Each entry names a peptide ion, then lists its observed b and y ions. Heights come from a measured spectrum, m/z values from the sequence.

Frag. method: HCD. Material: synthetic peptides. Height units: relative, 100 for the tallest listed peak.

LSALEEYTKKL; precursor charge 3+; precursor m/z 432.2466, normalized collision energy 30
132.102|7 y1,201.123|32 b2,260.197|30 y2,272.160|24 b3,326.705|4 y5(2+),388.292|16 y3,391.226|3 y6(2+),455.748|24 y7(2+)
489.340|17 y4,512.290|67 y8(2+),547.808|52 y9(2+),582.319|9 b10(2+),591.324|100 y10(2+),652.403|26 y5,781.445|39 y6,910.488|55 y7
1023.572|16 y8

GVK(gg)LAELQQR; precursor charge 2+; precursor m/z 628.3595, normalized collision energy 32
157.097|3 b2,175.119|7 y1,303.178|7 y2,399.235|29 b3,431.236|12 y3,512.319|8 b4,541.304|2 b9(2+),544.320|22 y4
550.315|22 y8(2+),583.356|2 b5,599.849|2 y9(2+),673.363|30 y5,712.399|2 b6,744.400|100 y6,825.483|2 b7,857.484|94 y7
1099.622|16 y8

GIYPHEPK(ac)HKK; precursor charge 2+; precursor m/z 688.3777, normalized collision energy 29
147.113|2 y1,171.113|5 b2,275.208|7 y2,334.176|6 b3,412.267|3 y3,473.267|27 y7(2+),521.793|100 y8(2+),568.288|2 b5
603.325|33 y9(2+),615.325|14 b10(2+),679.425|20 y5,697.330|10 b6,808.468|11 y6,945.526|12 y7,964.489|2 b8,1042.579|33 y8
1101.548|5 b9

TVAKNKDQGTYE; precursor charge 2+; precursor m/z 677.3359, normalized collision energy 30
148.060|12 y1,201.123|100 b2,272.160|21 b3,311.124|83 y2,400.255|7 b4,412.171|6 y3,469.193|7 y4,471.754|4 b9(2+)
514.298|11 b5,522.278|12 b10(2+),541.759|24 y9(2+),577.278|97 y10(2+),597.251|13 y5,603.809|23 b11(2+),626.812|11 y11(2+),642.393|9 b6
712.278|5 y6,757.420|16 b7,840.373|12 y7,885.479|15 b8,942.500|10 b9,954.416|40 y8,1043.548|26 b10,1082.511|27 y9
1153.548|69 y10,1206.611|2 b11

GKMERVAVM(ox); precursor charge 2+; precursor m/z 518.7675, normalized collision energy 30
166.053|62 y1,186.124|47 b2,265.122|27 y2,317.164|8 b3,336.159|4 y3,351.192|2 b6(2+),386.710|13 b7(2+),436.245|24 b8(2+)
490.257|11 y8(2+),591.328|9 y5,602.308|5 b5,701.376|8 b6,720.371|29 y6,772.413|28 b7,851.411|100 y7,871.482|48 b8

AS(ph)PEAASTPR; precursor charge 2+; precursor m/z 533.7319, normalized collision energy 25
175.119|2 y1,239.043|11 b2,272.172|7 y2,373.219|7 y3,414.714|100 y8(2+),460.251|30 y4,465.138|4 b4,498.213|2 y9(2+)
531.289|39 y5,536.175|2 b5,602.326|40 y6,731.368|22 y7,828.421|20 y8

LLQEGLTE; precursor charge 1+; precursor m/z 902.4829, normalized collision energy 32
148.060|7 y1,227.175|59 b2,249.108|100 y2,355.234|95 b3,419.214|5 y4,484.277|33 b4,541.298|76 b5,548.256|21 y5
654.382|27 b6,676.315|20 y6,755.430|13 b7,789.399|7 y7

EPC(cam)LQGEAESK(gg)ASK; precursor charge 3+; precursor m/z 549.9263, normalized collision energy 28
147.113|13 y1,234.145|22 y2,305.182|24 y3,317.680|19 y5(2+),382.201|7 y6(2+),417.719|41 y7(2+),500.217|6 b4,510.751|66 y9(2+)
547.320|23 y4,574.781|43 y10(2+),628.276|8 b5,631.323|44 y11(2+),634.352|100 y5,685.297|15 b6,711.338|47 y12(2+),763.394|59 y6
814.340|18 b7,834.432|66 y7,885.377|10 b8,963.474|8 y8,1020.496|32 y9,1148.554|8 y10

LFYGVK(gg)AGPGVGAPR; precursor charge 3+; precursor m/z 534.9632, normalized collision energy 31
175.119|5 y1,261.160|52 b2,272.172|19 y2,327.190|32 y7(2+),343.209|7 y3,400.230|84 y4,481.245|4 b4,499.299|40 y5
512.288|58 y10(2+),556.320|35 y6,561.823|20 y11(2+),580.313|4 b5,590.333|24 y12(2+),653.373|50 y7,671.865|71 y13(2+),710.394|97 y8
745.399|9 y14(2+),781.432|100 y9,1023.569|19 y10